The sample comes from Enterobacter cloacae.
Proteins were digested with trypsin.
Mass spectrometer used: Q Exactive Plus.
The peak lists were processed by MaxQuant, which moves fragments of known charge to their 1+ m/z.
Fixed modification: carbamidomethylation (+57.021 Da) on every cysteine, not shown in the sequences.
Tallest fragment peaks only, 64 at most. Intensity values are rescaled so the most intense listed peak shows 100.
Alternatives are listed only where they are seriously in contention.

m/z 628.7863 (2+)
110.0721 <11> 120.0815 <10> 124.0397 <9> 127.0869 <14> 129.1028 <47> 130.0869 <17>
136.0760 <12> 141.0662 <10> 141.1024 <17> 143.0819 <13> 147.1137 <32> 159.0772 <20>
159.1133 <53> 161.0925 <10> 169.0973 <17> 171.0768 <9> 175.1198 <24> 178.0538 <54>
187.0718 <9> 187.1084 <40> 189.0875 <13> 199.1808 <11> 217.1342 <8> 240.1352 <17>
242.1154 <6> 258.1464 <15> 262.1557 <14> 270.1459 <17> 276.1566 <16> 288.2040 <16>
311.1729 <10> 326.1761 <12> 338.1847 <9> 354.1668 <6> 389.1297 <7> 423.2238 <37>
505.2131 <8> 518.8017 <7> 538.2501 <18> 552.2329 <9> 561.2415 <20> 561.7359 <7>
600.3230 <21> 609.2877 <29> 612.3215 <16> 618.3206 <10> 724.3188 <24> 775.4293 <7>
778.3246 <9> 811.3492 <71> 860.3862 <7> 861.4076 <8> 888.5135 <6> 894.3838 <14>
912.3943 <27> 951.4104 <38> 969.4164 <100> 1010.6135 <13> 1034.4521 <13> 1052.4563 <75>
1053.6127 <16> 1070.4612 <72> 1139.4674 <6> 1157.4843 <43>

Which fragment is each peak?
147.1137 y1; 276.1566 y2; 423.2238 y3; 538.2501 y4; 609.2877 y5; 724.3188 y6; 811.3492 y7; 912.3943 y8; 969.4164 y9; 1070.4612 y10; 1157.4843 y11; 187.1084 b2; 129.1028 y1-H2O; 130.0869 y1-NH3; 258.1464 y2-H2O; 894.3838 y8-H2O; 951.4104 y9-H2O; 1052.4563 y10-H2O; 1139.4674 y11-H2O; 169.0973 b2-H2O; 270.1459 b3-H2O; 159.1133 a2; 141.0662 int. TG-H2O; 159.0772 int. TG; 161.0925 int. ST-CO; 171.0768 int. ST-H2O; 187.0718 int. DA; 189.0875 int. ST; 389.1297 int. SDAD; 120.0815 imm. F

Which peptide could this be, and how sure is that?
#1 VSTGTSDADFEK [99%]

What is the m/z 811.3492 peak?
The peak at m/z 811.3492 belongs to y7, i.e. the last 7 residues (SDADFEK), charge 1+.

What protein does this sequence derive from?
GMP reductase (guaC, A0A4Q2EAG0), residues 101 to 112; it is shared, with other genes numbering 1.